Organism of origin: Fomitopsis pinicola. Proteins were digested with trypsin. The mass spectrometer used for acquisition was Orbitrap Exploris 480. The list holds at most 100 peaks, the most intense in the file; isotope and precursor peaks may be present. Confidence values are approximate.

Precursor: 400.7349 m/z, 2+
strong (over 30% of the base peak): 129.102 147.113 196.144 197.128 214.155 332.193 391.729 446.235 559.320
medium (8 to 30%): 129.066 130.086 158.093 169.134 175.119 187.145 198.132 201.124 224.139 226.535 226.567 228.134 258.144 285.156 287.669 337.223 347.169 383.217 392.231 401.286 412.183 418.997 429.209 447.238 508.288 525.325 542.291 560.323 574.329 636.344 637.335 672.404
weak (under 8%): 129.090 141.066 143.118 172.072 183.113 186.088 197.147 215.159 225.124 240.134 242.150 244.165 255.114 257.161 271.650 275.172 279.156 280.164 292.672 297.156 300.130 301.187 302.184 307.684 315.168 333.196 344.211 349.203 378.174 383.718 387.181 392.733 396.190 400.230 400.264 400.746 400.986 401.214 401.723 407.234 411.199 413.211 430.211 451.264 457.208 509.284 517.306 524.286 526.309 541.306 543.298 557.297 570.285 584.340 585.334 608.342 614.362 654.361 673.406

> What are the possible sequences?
{"QILNGQK": "99%"}

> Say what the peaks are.
147.113 y1, 275.172 y2, 332.193 y3, 446.235 y4, 559.320 y5, 280.164 y5(2+), 672.404 y6, 242.150 b2, 654.361 b6, 129.102 y1-18, 130.086 y1-17, 257.161 y2-18, 258.144 y2-17, 315.168 y3-17, 429.209 y4-17, 542.291 y5-17, 271.650 y5-17(2+), 224.139 b2-18, 225.124 b2-17, 337.223 b3-18, 451.264 b4-18, 508.288 b5-18, 636.344 b6-18, 637.335 b6-17, 214.155 a2, 391.729 prec-18(2+), 158.093 int(GQ-28), 172.072 int(NG), 186.088 int(GQ), 228.134 int(LN), 285.156 int(LNG), 300.130 int(NGQ), 413.211 int(LNGQ), 215.159 a2 isotope, 333.196 y3 isotope, 392.231 prec-18(2+) isotope, 392.733 prec-18(2+) 2nd isotope, 430.211 y4-17 isotope, 447.238 y4 isotope, 543.298 y5-17 isotope, 560.323 y5 isotope, 673.406 y6 isotope

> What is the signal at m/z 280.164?
m/z 280.164 is y5(2+): the last 5 residues (LNGQK), charge 2+.